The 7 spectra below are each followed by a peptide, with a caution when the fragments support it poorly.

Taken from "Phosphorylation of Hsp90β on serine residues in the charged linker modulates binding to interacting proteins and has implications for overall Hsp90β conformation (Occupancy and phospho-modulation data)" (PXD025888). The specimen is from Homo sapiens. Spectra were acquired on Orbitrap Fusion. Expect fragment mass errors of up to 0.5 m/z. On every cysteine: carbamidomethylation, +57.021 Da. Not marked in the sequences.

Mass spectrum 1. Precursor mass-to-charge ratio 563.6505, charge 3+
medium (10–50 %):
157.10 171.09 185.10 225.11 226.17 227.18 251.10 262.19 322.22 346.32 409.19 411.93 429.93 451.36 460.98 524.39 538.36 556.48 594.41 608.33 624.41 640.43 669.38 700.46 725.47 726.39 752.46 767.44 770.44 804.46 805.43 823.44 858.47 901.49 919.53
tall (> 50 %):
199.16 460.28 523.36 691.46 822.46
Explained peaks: 523.36 (y4+); 262.19 (y4++); 624.41 (y5+); 725.47 (y6+); 822.46 (y7+); 411.93 (y7++); 919.53 (y8+); 460.28 (y8++); 322.22 (b3+); 409.19 (b4+); 669.38 (b6+); 770.44 (b7+); 901.49 (y8-H2O+); 451.36 (y8-H2O++); 538.36 (b5-H2O+); 752.46 (b7-H2O+); 157.10 (a2+); 185.10 (y1+ or b2+); 524.39 (y4+ isotope); 823.44 (y7+ isotope)
Suggested sequence: ALHSFITPPTTPQLR[+10.0083]
Certainty: 0.99
Precursor mass error: +0.7 ppm

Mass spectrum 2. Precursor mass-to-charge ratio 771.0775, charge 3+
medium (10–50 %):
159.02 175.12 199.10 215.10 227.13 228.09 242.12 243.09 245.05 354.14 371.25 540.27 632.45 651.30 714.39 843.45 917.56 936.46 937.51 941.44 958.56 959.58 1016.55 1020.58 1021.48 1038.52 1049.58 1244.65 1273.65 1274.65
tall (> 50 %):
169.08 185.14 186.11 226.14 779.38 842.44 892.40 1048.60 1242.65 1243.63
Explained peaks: no assignments
Suggested sequence: no confident match

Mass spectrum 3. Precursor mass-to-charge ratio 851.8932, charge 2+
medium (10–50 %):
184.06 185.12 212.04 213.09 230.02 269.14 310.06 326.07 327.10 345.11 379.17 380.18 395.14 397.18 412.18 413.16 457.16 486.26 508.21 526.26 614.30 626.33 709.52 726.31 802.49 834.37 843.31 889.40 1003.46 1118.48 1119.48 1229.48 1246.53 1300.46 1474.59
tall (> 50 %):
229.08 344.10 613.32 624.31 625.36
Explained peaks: 269.14 (y2+); 397.18 (y3+); 526.26 (y4+); 613.32 (y5+); 726.31 (y6+); 889.40 (y7+); 1003.46 (y8+); 1118.48 (y9+); 1246.53 (y10+); 1474.59 (y12+); 229.08 (b2+); 344.10 (b3+); 457.16 (b4+); 379.17 (y3-H2O+); 380.18 (y3-NH3+); 508.21 (y4-H2O+); 1229.48 (y10-NH3+); 212.04 (b2-NH3+); 326.07 (b3-H2O+); 327.10 (b3-NH3+); 614.30 (y5+ isotope); 1119.48 (y9+ isotope)
Suggested sequence: NNDLQDNYLSEQNK[+8.0142]
Certainty: 0.99
Precursor mass error: +1.9 ppm

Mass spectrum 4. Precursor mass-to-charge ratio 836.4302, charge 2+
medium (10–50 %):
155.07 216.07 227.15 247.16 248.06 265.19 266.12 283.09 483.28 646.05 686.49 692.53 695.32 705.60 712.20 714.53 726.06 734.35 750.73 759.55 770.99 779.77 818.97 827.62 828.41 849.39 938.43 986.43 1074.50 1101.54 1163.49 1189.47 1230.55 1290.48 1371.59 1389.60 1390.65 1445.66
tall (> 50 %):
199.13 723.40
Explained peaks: 155.07 (y1+); 283.09 (y2+); 483.28 (y4+); 734.35 (y6+); 849.39 (y7+); 986.43 (y8+); 1101.54 (y9+); 1230.55 (y10+); 1445.66 (y12+); 723.40 (y12++); 779.77 (y13++); 227.15 (b2+); 938.43 (b8+); 1074.50 (b9+); 1189.47 (b10+); 1290.48 (b11+); 1389.60 (b12+); 695.32 (b12++); 759.55 (b13++); 265.19 (y2-H2O+); 266.12 (y2-NH3+); 770.99 (y13-H2O++); 1371.59 (b12-H2O+); 199.13 (a2+); 827.62 (precursor-H2O++); 1390.65 (b12+ isotope)
Suggested sequence: LLSQEDHDK[+8.0142]DTVQK[+8.0142]
Certainty: 0.99
Precursor mass error: +0.7 ppm

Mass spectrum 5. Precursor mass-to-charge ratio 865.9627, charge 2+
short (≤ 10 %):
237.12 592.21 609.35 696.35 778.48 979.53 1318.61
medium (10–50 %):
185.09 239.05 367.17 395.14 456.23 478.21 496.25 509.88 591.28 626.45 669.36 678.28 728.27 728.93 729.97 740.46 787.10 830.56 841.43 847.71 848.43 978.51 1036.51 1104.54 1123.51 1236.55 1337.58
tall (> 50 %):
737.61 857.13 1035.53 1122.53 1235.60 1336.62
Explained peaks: 185.09 (y1+); 456.23 (y4+); 626.45 (y6+); 740.46 (y7+); 841.43 (y8+); 978.51 (y9+); 1035.53 (y10+); 1122.53 (y11+); 1235.60 (y12+); 1336.62 (y13+); 669.36 (y13++); 737.61 (y14++); 787.10 (y15++); 830.56 (y16++); 395.14 (b4+); 496.25 (b5+); 696.35 (b7+); 1104.54 (y11-H2O+); 478.21 (b5-H2O+); 591.28 (b6-H2O+); 678.28 (b7-H2O+); 367.17 (a4+ or y3-H2O+); 609.35 (b6+ or y6-NH3+); 1318.61 (a14+ or y13-H2O+); 857.13 (precursor-H2O++); 592.21 (b6-H2O+ isotope); 979.53 (y9+ isotope); 1036.51 (y10+ isotope); 1123.51 (y11+ isotope); 1236.55 (y12+ isotope); 1337.58 (y13+ isotope)
Suggested sequence: ASVHTLSGHTNAVATVR[+10.0083]
Certainty: 0.99
Precursor mass error: +0.5 ppm

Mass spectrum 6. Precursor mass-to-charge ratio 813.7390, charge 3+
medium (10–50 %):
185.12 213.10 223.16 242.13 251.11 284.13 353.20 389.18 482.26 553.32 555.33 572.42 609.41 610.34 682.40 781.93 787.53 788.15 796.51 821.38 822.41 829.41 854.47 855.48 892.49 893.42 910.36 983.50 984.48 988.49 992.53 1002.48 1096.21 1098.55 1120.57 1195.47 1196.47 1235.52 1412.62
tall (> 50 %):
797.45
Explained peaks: 185.12 (y1+); 353.20 (y3+); 251.11 (y4++); 854.47 (y7+); 983.50 (y8+); 1098.55 (y9+); 1195.47 (y10+); 609.41 (b6+); 821.38 (b8+); 892.49 (b9+); 572.42 (b11++); 482.26 (y4-H2O+); 553.32 (y5-H2O+); 610.34 (b6+ isotope); 822.41 (b8+ isotope); 855.48 (y7+ isotope); 1196.47 (y10+ isotope)
Suggested sequence: R[+10.0083]AAATQPDAK[+8.0142]DTPDEPWAFPAR[+10.0083]
Certainty: 0.99
Precursor mass error: -0.9 ppm

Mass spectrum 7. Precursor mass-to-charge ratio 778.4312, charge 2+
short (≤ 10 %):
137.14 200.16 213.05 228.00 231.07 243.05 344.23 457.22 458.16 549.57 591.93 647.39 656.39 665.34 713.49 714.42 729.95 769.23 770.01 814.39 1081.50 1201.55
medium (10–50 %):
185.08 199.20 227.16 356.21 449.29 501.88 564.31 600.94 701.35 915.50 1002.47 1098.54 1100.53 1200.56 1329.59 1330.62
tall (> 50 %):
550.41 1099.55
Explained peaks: 185.08 (y1+); 449.29 (y3+); 564.31 (y4+); 701.35 (y5+); 814.39 (y6+); 915.50 (y7+); 458.16 (y7++); 1002.47 (y8+); 501.88 (y8++); 1099.55 (y9+); 550.41 (y9++); 1200.56 (y10+); 600.94 (y10++); 1329.59 (y11+); 665.34 (y11++); 227.16 (b2+); 356.21 (b3+); 457.22 (b4+); 1081.50 (y9-H2O+); 591.93 (y10-H2O++); 656.39 (y11-H2O++); 199.20 (a2+); 714.42 (a7+); 769.23 (precursor-H2O++); 1100.53 (y9+ isotope); 1201.55 (y10+ isotope); 1330.62 (y11+ isotope)
Suggested sequence: LLETPSTLHDQK[+8.0142]R[+10.0083]
Certainty: 0.99
Precursor mass error: -0.4 ppm